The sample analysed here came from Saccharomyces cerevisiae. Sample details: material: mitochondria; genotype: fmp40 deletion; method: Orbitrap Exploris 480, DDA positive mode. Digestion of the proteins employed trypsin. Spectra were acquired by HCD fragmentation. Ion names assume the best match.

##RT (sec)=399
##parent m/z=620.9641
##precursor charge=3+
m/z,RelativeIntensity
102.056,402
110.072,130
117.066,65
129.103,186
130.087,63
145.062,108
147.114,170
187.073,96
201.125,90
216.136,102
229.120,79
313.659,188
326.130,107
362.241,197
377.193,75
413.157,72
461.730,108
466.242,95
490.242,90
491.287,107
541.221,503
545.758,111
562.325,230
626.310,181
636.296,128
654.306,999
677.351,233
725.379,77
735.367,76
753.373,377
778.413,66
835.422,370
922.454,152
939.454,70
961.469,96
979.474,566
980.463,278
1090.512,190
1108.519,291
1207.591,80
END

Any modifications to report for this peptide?
Negative.

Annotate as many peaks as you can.
147.114 is y1, 362.241 is y3, 491.287 is y4, 562.325 is y5, 677.351 is y6, 835.422 is y8, 922.454 is y9, 461.730 is y9++, 979.474 is y10, 490.242 is y10++, 1108.519 is y11, 1207.591 is y12, 326.130 is b3, 413.157 is b4, 541.221 is b6, 654.306 is b7, 753.373 is b8, 377.193 is b8++, 129.103 is y1-H2O, 130.087 is y1-NH3, 961.469 is y10-H2O, 1090.512 is y11-H2O, 545.758 is y11-H2O++, 636.296 is b7-H2O, 735.367 is b8-H2O, 626.310 is a7, 725.379 is a8, 117.066 is internal SG-CO, 145.062 is internal SG, 187.073 is internal EG, 201.125 is internal VE-CO, 216.136 is internal SK, 229.120 is internal VE, 102.056 is Imm-E, 110.072 is Imm-H

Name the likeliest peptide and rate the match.
MGHSGAIVEGSGTDAESKK
Posterior probability: 99%

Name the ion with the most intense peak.
m/z 654.306 is assigned as b7, that is, the first 7 residues (MGHSGAI), charge 1+.

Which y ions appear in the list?
y1, y3, y4, y5, y6, y8, y9, y10, y11 and y12.

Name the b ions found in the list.
b3, b4, b6, b7 and b8.